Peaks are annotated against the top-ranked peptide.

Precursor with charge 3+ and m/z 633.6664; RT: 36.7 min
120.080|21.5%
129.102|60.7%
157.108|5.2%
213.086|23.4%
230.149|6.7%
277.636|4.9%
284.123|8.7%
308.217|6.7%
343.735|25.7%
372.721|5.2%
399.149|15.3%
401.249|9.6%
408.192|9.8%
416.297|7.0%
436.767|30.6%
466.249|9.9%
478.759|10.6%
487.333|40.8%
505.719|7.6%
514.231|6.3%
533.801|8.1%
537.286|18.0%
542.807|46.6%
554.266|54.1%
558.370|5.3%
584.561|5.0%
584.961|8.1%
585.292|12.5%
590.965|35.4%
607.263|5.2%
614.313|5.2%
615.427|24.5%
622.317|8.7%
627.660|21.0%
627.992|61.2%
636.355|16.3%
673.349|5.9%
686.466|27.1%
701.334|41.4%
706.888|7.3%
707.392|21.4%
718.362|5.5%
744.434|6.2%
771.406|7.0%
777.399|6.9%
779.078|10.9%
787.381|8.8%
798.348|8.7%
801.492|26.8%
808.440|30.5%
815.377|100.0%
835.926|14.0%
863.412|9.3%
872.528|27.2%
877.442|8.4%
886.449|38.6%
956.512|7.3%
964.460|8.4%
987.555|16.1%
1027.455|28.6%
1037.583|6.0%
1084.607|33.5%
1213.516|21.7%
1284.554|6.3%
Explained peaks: 120.080 (imm(F)), 129.102 (y1-18), 213.086 (internal PD), 277.636 (b5^2+), 284.123 (internal PDA), 308.217 (y5^2+), 343.735 (y6^2+), 399.149 (internal PDAD), 401.249 (y7^2+), 408.192 (b7^2+), 416.297 (y3), 436.767 (y8^2+), 487.333 (y4), 505.719 (b9-17^2+), 514.231 (b9^2+), 533.801 (y10-18^2+), 542.807 (y10^2+), 554.266 (b5), 607.263 (b11^2+), 615.427 (y5), 627.660 (precursor-18^3+), 627.992 (precursor-17^3+), 686.466 (y6), 701.334 (b6), 787.381 (a7), 798.348 (b7-17), 801.492 (y7), 815.377 (b7), 872.528 (y8), 987.555 (y9), 1027.455 (b9), 1084.607 (y10), 1213.516 (b11), 1284.554 (b12)
Candidates, best first:
  RPANDFNPDADAKALRK - 0.99
Modified residues: none; Monoisotopic mass: 1897.9759 Da; Precursor mass error: +0.8 ppm; Matched intensity: 71%; Backbone bonds with an ion: 10 of 16; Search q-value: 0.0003; Protein: Annexin A6 (ANXA6, P08133); Protein positions: 358-374

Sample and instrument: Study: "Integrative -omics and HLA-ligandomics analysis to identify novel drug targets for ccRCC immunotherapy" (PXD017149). Taxon: Homo sapiens. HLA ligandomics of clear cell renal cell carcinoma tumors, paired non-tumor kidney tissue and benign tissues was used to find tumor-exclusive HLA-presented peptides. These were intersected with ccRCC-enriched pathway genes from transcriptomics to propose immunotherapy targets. No protease was added before measurement. The measurements used LTQ Orbitrap as the mass spectrometer and HCD for fragmentation.